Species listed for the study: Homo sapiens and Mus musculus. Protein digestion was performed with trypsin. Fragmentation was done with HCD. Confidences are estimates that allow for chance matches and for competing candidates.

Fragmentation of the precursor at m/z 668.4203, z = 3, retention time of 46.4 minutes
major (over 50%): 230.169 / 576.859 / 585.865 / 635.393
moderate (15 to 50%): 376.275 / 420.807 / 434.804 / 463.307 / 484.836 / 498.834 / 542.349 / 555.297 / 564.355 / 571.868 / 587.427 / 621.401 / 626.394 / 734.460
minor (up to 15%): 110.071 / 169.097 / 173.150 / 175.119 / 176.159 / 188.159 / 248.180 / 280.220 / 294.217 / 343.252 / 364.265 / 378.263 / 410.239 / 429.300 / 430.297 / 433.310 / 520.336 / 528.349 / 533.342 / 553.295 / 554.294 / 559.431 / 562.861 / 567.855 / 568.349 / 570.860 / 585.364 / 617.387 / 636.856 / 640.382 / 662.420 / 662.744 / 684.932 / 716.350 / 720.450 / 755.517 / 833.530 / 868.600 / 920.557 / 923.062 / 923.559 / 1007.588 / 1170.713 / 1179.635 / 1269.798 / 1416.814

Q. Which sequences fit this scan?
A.
  [+229.1629]-K[+229.1629]PALQSSVVATSK[+229.1629], 99%

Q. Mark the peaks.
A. [(169.097, "PA internal"), (230.169, "intact tag"), (294.217, "b1++"), (376.275, "y1"), (378.263, "b3++"), (410.239, "PALQ internal"), (434.804, "b4++"), (463.307, "y2"), (498.834, "b5++"), (533.342, "b6-H2O++"), (542.349, "b6++"), (559.431, "a1"), (564.355, "y3"), (576.859, "b7-H2O++"), (585.865, "b7++"), (587.427, "b1"), (617.387, "y4-H2O"), (626.394, "b8-H2O++"), (635.393, "y4"), (662.420, "precursor-H2O+++"), (662.744, "precursor-NH3+++"), (684.932, "b9++"), (720.450, "b10++"), (734.460, "y5"), (755.517, "b3"), (833.530, "y6"), (868.600, "b4"), (920.557, "y7"), (1007.588, "y8"), (1170.713, "b7"), (1269.798, "b8"), (1416.814, "y12")]